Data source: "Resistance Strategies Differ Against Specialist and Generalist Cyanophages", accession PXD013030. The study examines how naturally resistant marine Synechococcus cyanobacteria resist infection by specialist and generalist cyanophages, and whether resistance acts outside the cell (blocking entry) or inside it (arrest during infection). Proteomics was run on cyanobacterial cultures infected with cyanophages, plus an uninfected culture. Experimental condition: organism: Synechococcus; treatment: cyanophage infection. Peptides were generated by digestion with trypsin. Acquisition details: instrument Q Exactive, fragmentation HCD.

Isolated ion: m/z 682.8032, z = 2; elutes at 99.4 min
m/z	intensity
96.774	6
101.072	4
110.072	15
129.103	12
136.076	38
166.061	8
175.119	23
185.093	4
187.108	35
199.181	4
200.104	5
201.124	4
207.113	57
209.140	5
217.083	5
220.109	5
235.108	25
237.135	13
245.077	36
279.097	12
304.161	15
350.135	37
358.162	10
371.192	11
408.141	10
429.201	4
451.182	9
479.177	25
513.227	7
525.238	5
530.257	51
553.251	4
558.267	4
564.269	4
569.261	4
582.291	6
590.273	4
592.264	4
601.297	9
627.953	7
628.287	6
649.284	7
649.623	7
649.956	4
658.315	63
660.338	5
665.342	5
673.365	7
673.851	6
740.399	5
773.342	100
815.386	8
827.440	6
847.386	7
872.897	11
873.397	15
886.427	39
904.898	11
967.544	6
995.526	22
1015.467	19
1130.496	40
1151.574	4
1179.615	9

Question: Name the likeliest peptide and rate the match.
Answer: DYAEIDGAPEER, 99%

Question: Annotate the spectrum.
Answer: 773.342 y7+, 658.315 y6+, 207.113 internal YA-CO, 530.257 y4+, 886.427 y8+, 136.076 imm Y, 350.135 b3+, 235.108 internal YA, 479.177 b4+, 175.119 y1+, 1015.467 y9+, 304.161 y2+, 279.097 b2+, 358.162 internal EID, 451.182 a4+, 601.297 y5+, 513.227 y4-NH3+, 592.264 b5+, 429.201 internal AEID, 564.269 a5+

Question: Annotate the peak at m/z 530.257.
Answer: The m/z 530.257 peak is y4+, meaning the last 4 residues (PEER), charge 1+.